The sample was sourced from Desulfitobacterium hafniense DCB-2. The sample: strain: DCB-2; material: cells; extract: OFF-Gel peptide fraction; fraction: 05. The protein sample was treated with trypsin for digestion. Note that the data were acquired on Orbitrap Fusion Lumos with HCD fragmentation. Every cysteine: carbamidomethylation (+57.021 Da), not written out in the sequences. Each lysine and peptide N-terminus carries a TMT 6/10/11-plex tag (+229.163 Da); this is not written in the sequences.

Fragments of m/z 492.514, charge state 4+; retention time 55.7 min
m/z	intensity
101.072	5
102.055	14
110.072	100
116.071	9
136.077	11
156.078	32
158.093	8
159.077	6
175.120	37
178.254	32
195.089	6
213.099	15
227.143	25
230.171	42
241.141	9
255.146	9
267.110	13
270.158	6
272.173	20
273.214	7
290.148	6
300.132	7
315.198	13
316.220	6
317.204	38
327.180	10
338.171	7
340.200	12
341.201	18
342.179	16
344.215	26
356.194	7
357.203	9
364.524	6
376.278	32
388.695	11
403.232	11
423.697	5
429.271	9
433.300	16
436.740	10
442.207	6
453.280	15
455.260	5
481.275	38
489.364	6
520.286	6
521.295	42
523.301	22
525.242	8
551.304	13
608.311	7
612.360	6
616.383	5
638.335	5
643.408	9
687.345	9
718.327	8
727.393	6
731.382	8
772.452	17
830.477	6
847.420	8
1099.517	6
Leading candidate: NHLSAVEDQDANRLR
Estimated confidence: 0.99
Explained intensity: 40%
Protein: Translation initiation factor IF-2 (infB, Q24UI6)
Residues: 32-46
Protein's organism: Desulfitobacterium hafniense
Stretches of unproven order: V6-D8, Q9-D10, A11-L14
Assigned peaks: {"H immonium": 110.07, "cleaved tag": 230.17, "b2": 481.28, "y1": 175.12, "b1": 344.22, "b4^2": 341.20, "a2": 453.28, "E immonium": 102.06, "y5^2": 315.20, "y7^2": 436.74, "b2^2": 241.14, "y12^2": 687.35, "y1-17": 158.09, "y10^2": 608.31, "y5-17": 612.36, "y6-17": 727.39, "a1": 316.22, "y9-17": 1099.52, "Q immonium": 101.07}